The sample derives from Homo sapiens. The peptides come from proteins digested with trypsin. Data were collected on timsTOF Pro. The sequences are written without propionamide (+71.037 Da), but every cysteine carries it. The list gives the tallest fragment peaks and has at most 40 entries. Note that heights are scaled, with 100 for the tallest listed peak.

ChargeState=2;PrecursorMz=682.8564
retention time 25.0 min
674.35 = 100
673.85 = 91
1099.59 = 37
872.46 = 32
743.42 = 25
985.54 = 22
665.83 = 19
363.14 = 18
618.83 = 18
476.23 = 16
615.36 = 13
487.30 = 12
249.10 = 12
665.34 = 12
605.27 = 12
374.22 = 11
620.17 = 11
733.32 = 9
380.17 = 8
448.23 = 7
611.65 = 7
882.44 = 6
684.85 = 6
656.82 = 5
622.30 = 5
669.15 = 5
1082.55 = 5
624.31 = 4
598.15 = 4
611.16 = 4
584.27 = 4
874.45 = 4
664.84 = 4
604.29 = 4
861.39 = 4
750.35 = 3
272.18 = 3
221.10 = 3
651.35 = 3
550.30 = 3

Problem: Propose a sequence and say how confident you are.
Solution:
  QHNLEQQIQAR (confident)

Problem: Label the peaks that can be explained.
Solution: b2-NH3 at 249.10 | b3-NH3 at 363.14 | y3 at 374.22 | b3 at 380.17 | b4-NH3 at 476.23 | y4 at 487.30 | y9^2 at 550.30 | b5-H2O at 604.29 | b5-NH3 at 605.27 | y5 at 615.36 | y10^2 at 618.83 | b5 at 622.30 | p-H2O^2 at 673.85 | p-NH3^2 at 674.35 | b6-NH3 at 733.32 | y6 at 743.42 | b6 at 750.35 | b7-NH3 at 861.39 | y7 at 872.46 | y8 at 985.54 | y9-NH3 at 1082.55 | y9 at 1099.59

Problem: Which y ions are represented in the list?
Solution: y3, y4, y5, y6, y7, y8, y9 and y10.

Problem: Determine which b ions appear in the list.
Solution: b3, b5 and b6.